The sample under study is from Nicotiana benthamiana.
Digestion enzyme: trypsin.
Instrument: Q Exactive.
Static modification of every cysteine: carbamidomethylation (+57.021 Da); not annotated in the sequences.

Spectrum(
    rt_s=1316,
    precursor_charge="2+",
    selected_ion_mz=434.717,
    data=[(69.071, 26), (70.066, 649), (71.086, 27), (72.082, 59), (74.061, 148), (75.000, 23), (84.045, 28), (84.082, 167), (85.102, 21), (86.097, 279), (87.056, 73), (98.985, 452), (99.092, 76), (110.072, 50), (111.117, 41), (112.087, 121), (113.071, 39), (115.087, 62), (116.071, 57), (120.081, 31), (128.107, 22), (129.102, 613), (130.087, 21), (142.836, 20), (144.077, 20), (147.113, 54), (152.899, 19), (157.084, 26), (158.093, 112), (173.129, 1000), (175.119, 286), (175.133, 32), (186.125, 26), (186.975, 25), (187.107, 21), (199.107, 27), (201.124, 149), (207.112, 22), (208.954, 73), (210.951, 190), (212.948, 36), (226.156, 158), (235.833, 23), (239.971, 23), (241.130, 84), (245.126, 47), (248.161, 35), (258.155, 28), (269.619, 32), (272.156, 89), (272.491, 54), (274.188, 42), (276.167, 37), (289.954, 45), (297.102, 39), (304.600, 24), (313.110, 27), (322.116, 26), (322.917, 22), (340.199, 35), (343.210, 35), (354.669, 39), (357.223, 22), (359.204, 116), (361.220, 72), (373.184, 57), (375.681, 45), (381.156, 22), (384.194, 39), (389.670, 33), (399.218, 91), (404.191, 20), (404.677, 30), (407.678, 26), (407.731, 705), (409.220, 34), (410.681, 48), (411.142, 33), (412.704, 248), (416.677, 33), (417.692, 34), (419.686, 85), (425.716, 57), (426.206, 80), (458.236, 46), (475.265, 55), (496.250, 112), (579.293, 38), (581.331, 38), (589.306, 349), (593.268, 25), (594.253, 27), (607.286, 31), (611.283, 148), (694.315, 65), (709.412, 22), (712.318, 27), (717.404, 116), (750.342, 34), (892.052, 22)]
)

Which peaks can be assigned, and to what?
74.061: a1
112.087: immonium R-NH3
120.081: immonium F
158.093: y1-NH3
175.119: y1
241.130: b2-NH3
245.126: y2-NH3
258.155: b2
373.184: b3
375.681: y6-NH3 2+
384.194: y6 2+
409.220: y3
425.716: p-H2O 2+
426.206: p-NH3 2+
496.250: y4
579.293: a5
593.268: y5-H2O
594.253: y5-NH3
607.286: b5
611.283: y5
694.315: b6

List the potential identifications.
TRDSFSR (almost certain, 99%)

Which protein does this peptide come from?
60S ribosomal protein L21-1-like (LOC104215088, A0A1U7V4L1, Nicotiana sylvestris), residues 11 to 17 (not unique: other genes encoding it, 6).

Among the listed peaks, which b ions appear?
b2, b3, b5 and b6.

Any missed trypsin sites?
The number of missed sites is 1: after R2.